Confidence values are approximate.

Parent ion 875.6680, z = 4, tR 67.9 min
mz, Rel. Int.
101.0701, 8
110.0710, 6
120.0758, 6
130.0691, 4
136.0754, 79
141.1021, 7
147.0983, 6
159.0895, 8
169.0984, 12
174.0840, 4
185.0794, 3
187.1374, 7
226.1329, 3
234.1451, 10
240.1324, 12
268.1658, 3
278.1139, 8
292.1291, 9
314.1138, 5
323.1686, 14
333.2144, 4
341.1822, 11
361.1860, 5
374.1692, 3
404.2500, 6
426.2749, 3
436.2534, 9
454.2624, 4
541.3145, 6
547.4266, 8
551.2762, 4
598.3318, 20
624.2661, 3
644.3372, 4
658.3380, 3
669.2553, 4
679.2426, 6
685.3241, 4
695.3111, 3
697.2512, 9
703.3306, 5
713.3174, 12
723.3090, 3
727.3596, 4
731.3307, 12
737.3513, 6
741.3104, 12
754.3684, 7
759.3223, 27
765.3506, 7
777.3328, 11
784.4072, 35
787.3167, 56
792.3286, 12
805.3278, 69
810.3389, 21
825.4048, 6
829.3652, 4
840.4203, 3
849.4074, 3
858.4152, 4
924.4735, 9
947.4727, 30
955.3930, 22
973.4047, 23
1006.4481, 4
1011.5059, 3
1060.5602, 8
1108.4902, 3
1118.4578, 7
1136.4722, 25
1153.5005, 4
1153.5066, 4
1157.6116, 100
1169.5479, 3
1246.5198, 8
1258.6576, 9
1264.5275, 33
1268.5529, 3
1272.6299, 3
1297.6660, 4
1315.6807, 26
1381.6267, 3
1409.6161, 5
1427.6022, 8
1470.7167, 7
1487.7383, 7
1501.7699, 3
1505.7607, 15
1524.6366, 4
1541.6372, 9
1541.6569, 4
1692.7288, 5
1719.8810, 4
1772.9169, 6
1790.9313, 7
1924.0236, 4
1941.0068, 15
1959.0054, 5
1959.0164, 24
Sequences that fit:
#1 EEDWHLYYQYNPAATIW[Trp->Kynurenin]GTPLYWGHAVSK | 0.90
Calculated monoisotopic mass: 3498.6309 Da | Intensity explained: 63% | Bond coverage: 22 of 28 | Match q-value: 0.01
Marked peaks: 234.1451 = y2; 333.2144 = y3; 404.2500 = y4; 541.3145 = y5; 598.3318 = y6; 784.4072 = y7; 947.4727 = y8; 1060.5602 = y9; 1157.6116 = y10; 1258.6576 = y11; 1315.6807 = y12; 658.3380 = y12(2+); 1505.7607 = y13; 1719.8810 = y15; 1790.9313 = y16; 1959.0164 = y18; 1470.7167 = y25(2+); 697.2512 = b5; 810.3389 = b6; 973.4047 = b7; 1136.4722 = b8; 1264.5275 = b9; 1427.6022 = b10; 1541.6372 = b11; 1297.6660 = y12-H2O; 1487.7383 = y13-H2O; 1772.9169 = y16-H2O; 1941.0068 = y18-H2O; 679.2426 = b5-H2O; 792.3286 = b6-H2O; 955.3930 = b7-H2O; 1118.4578 = b8-H2O; 1246.5198 = b9-H2O; 141.1021 = int. PA-CO; 169.0984 = int. PA; 240.1324 = int. PAA; 278.1139 = int. YN; 292.1291 = int. YQ; 341.1822 = int. PAAT; 361.1860 = int. IW[Trp->Kynurenin]G; 644.3372 = int. PAATIW[Trp->Kynurenin]; 754.3684 = int. PLYWGH; 101.0701 = imm Q; 110.0710 = imm H; 136.0754 = imm Y; 159.0895 = imm W

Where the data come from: Digestion of the proteins employed trypsin.